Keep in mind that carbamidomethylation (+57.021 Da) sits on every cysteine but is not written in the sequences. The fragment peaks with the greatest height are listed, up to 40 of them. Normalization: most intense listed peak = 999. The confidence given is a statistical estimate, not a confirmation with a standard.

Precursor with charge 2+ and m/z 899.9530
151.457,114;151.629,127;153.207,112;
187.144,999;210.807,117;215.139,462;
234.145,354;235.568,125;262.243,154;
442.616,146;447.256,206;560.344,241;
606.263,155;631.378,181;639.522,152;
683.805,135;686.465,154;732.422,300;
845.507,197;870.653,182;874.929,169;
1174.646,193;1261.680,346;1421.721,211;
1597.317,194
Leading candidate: TIYCSSNQLTALNVSK
Est. probability: 99%
Other candidates: -
Modified residues: only the fixed ones | Theoretical neutral mass: 1797.8931 Da | Error: -0.9 ppm | Explained intensity: 64% | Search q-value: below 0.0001 | Species: Flavobacterium johnsoniae | Measured neutral mass: 1797.891 Da
Peak identities: 187.144 is a2; 215.139 is b2; 234.145 is y2; 447.256 is y4; 560.344 is y5; 631.378 is y6; 732.422 is y7; 845.507 is y8; 1174.646 is y11; 1261.680 is y12; 1421.721 is y13

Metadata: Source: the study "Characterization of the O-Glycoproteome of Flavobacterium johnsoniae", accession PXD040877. The analysed material came from Flavobacterium johnsoniae UW101. Experimental condition: strain: UW101; extract: SDS-PAGE gel bands, trypsin digest. The protease used was trypsin. Analysis was carried out on Orbitrap Fusion Lumos.